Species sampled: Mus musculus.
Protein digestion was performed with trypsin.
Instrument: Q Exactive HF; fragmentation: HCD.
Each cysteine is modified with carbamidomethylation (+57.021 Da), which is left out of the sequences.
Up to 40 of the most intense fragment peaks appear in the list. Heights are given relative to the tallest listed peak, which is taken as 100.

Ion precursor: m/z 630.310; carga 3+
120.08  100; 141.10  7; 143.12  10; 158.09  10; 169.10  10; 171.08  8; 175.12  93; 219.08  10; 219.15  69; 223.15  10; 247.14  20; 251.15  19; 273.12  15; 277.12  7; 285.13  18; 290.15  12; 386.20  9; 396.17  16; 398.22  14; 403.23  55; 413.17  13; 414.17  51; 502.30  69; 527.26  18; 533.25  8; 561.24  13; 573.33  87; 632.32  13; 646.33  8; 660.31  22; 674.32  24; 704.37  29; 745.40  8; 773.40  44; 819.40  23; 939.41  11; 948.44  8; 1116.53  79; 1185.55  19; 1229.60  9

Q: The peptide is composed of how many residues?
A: 16 amino acid residues.

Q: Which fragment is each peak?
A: 120.08 (imm(F)), 141.10 (PA-28 internal), 158.09 (y1-17), 169.10 (PA internal), 175.12 (y1), 219.15 (a2), 223.15 (HL-28 internal), 247.14 (b2), 251.15 (HL internal), 273.12 (y2-17), 277.12 (FE internal), 285.13 (FH internal), 290.15 (y2), 386.20 (y3-17), 396.17 (EFH-18 internal), 398.22 (FHL internal), 403.23 (y3), 413.17 (PAED internal), 414.17 (EFH internal), 502.30 (y4), 527.26 (EFHL internal), 561.24 (FEFH internal), 573.33 (y5), 632.32 (a5), 660.31 (b5), 704.37 (y6), 745.40 (a6), 773.40 (b6), 819.40 (y7), 948.44 (y8), 1116.53 (y10), 1185.55 (b10), 1229.60 (y11)

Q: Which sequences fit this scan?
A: VFEFHLPAEDMAVIDR (secure, 99%)

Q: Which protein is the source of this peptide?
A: Aldo-keto reductase family 1, member C-like (Akr1cl, Q3UXL1), residues 282 to 297.

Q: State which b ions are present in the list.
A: b2, b5, b6 and b10.